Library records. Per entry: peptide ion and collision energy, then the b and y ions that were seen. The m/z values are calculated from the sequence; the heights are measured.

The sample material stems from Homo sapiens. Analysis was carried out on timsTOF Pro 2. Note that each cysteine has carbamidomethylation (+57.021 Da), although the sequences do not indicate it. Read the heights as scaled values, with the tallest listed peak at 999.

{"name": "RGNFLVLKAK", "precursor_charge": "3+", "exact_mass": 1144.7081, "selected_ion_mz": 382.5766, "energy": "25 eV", "msms": [[328.173, 414, "b(3)"], [346.245, 663, "y(3)"], [459.329, 523, "y(4)"], [464.790, 183, "b(8)^2+"], [475.241, 999, "b(4)"], [500.309, 161, "b(9)^2+"], [558.397, 881, "y(5)"], [588.325, 598, "b(5)"], [671.481, 205, "y(6)"], [687.394, 506, "b(6)"]]}

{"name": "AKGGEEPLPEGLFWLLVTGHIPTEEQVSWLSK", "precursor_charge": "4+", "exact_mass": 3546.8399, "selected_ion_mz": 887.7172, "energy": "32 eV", "msms": [[234.145, 497, "y(2)"], [257.161, 50, "b(3)"], [347.229, 502, "y(3)"], [533.308, 675, "y(4)"], [589.806, 965, "b(12)^2+"], [620.340, 564, "y(5)"], [652.330, 647, "y(11)^2+"], [663.340, 251, "b(13)^2+"], [669.320, 324, "b(7)"], [719.409, 474, "y(6)"], [756.380, 597, "b(14)^2+"], [777.402, 519, "y(13)^2+"], [782.404, 553, "b(8)"], [805.912, 452, "y(14)^2+"], [812.922, 614, "b(15)^2+"], [856.436, 999, "y(15)^2+"], [869.464, 603, "b(16)^2+"], [905.970, 737, "y(16)^2+"], [918.998, 145, "b(17)^2+"], [962.512, 396, "y(17)^2+"], [969.522, 686, "b(18)^2+"], [976.510, 541, "y(8)"], [1019.054, 625, "y(18)^2+"], [1066.562, 335, "b(20)^2+"], [1112.094, 452, "y(19)^2+"], [1123.104, 564, "b(21)^2+"], [1178.605, 279, "b(12)"], [1185.628, 636, "y(20)^2+"], [1206.600, 212, "y(10)"], [1351.197, 480, "b(25)^2+"], [1383.729, 636, "y(24)^2+"]]}

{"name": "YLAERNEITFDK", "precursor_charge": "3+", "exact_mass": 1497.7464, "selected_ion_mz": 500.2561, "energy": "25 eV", "msms": [[277.155, 244, "b(2)"], [409.208, 251, "y(3)"], [510.256, 212, "y(4)"], [576.288, 380, "y(9)^2+"], [611.807, 999, "y(10)^2+"], [623.340, 108, "y(5)"], [668.349, 230, "y(11)^2+"], [752.383, 168, "y(6)"], [866.425, 87, "y(7)"], [876.421, 177, "b(7)"], [1022.527, 21, "y(8)"]]}

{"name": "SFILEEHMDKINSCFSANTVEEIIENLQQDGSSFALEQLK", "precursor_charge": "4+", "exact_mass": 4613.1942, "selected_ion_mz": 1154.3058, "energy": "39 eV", "msms": [[461.276, 734, "b(4)"], [517.298, 741, "y(4)"], [630.382, 969, "y(5)"], [701.419, 605, "y(6)"], [725.862, 969, "y(13)^2+"], [848.488, 477, "y(7)"], [852.890, 620, "b(14)^2+"], [935.520, 469, "y(8)"], [969.940, 840, "b(16)^2+"], [1022.552, 620, "y(9)"], [1079.573, 560, "y(10)"], [1102.487, 507, "b(9)"], [1146.074, 590, "y(20)^2+"], [1162.538, 999, "b(20)^2+"], [1194.600, 288, "y(11)"], [1322.659, 174, "y(12)"], [1450.717, 507, "y(13)"], [1469.186, 401, "b(25)^2+"], [1526.207, 416, "b(26)^2+"]]}

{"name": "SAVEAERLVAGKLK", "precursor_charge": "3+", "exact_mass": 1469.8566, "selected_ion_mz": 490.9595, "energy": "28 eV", "msms": [[258.145, 222, "b(3)"], [260.197, 288, "y(2)"], [372.188, 263, "b(7)^2+"], [387.187, 155, "b(4)"], [388.292, 239, "y(3)"], [428.730, 241, "b(8)^2+"], [442.806, 188, "y(8)^2+"], [445.313, 152, "y(4)"], [507.327, 198, "y(9)^2+"], [516.350, 278, "y(5)"], [542.846, 247, "y(10)^2+"], [607.367, 999, "y(11)^2+"], [615.419, 115, "y(6)"], [656.901, 293, "y(12)^2+"], [662.883, 64, "b(13)^2+"], [692.420, 347, "y(13)^2+"], [728.503, 68, "y(7)"], [743.368, 137, "b(7)"], [856.452, 132, "b(8)"], [955.521, 72, "b(9)"], [1013.647, 114, "y(9)"], [1026.558, 89, "b(10)"], [1083.579, 72, "b(11)"], [1084.684, 200, "y(10)"], [1213.726, 124, "y(11)"]]}

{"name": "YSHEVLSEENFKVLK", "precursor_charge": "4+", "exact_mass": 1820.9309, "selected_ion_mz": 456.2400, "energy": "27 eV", "msms": [[260.197, 683, "y(2)"], [359.265, 632, "y(3)"], [388.162, 871, "b(3)"], [517.204, 615, "b(4)"], [616.273, 717, "b(5)"], [634.429, 905, "y(5)"], [653.374, 726, "y(11)^2+"], [729.357, 632, "b(6)"], [732.344, 734, "b(12)^2+"], [748.472, 572, "y(6)"], [816.389, 905, "b(7)"], [877.514, 384, "y(7)"], [945.431, 341, "b(8)"], [1006.557, 384, "y(8)"], [1074.474, 999, "b(9)"], [1093.589, 717, "y(9)"]]}

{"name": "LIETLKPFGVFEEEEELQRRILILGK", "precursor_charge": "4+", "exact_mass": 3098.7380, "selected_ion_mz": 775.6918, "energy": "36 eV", "msms": [[317.218, 45, "y(3)"], [356.218, 434, "b(3)"], [457.266, 633, "b(4)"], [500.297, 534, "b(9)^2+"], [656.471, 430, "y(6)"], [698.445, 325, "b(6)"], [863.497, 466, "y(14)^2+"], [928.018, 425, "y(15)^2+"], [999.587, 307, "b(9)"], [1001.552, 407, "y(16)^2+"], [1079.597, 461, "y(18)^2+"], [1098.656, 258, "b(10)"], [1201.658, 999, "y(20)^2+"]]}

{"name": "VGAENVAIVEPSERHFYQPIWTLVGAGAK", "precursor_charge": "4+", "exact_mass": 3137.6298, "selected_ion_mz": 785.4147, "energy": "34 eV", "msms": [[228.134, 526, "b(3)"], [357.177, 412, "b(4)"], [403.230, 833, "y(5)"], [451.758, 736, "y(9)^2+"], [471.220, 749, "b(5)"], [502.298, 350, "y(6)"], [556.827, 855, "y(11)^2+"], [570.288, 543, "b(6)"], [615.382, 131, "y(7)"], [641.325, 237, "b(7)"], [716.430, 267, "y(8)"], [754.409, 302, "b(8)"], [853.478, 372, "b(9)"], [902.509, 999, "y(9)"], [949.973, 368, "b(17)^2+"], [982.520, 267, "b(10)"], [1014.003, 570, "b(18)^2+"], [1015.594, 609, "y(10)"], [1079.066, 587, "y(19)^2+"], [1079.573, 390, "b(11)"], [1112.646, 346, "y(11)"], [1119.071, 464, "b(20)^2+"], [1143.587, 368, "y(20)^2+"], [1193.121, 421, "y(21)^2+"], [1212.111, 315, "b(21)^2+"], [1240.705, 364, "y(12)"], [1249.663, 530, "y(22)^2+"], [1285.182, 421, "y(23)^2+"], [1319.177, 456, "b(23)^2+"]]}

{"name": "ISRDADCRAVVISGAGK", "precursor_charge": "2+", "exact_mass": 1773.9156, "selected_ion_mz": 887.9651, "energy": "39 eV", "msms": [[419.225, 391, "y(5)"], [472.251, 695, "b(4)"], [532.309, 452, "y(6)"], [658.315, 999, "b(6)"], [730.446, 278, "y(8)"], [1117.615, 478, "y(11)"], [1303.679, 599, "y(13)"]]}